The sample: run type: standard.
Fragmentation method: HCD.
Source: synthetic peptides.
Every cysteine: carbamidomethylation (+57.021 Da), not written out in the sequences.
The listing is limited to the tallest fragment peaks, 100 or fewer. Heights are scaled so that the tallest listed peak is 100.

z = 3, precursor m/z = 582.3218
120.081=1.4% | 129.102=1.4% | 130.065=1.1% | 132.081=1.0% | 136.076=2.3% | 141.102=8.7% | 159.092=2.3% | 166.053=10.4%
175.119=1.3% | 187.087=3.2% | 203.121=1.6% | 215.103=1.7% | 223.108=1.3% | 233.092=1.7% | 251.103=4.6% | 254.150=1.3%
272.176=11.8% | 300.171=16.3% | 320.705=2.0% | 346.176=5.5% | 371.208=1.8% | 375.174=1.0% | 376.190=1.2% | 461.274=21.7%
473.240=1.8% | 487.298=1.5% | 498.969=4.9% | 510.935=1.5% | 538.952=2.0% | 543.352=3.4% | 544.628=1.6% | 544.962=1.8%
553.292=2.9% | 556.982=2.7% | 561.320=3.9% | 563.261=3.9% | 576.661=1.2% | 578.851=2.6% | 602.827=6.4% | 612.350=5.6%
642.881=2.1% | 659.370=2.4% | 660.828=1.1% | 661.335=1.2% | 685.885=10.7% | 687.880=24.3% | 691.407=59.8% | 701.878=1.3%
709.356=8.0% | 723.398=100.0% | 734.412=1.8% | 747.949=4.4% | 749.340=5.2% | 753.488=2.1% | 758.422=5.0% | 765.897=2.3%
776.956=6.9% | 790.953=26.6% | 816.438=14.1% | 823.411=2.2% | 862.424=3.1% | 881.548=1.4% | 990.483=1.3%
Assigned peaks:
y1 175.119
y9^2 553.292
y10^2 602.827
y11^2 659.370
y12^2 687.880
y13^2 723.398
y14^2 816.438
y14^3 544.628
b2 300.171
b3 371.208
a2 272.176
imm W 159.092
y14^3 isotope 544.962
Best candidate: LWAGLVTTLCEGIRR
Confidence in the match: high, 99%
Elemental formula: C77H129N23O21S | Calculated mass: 1743.9454 Da | Intensity explained: 42% | Bond coverage: 7 of 14 | Observed mass: 1743.944 Da | Residues whose order the peaks leave open: T7-R14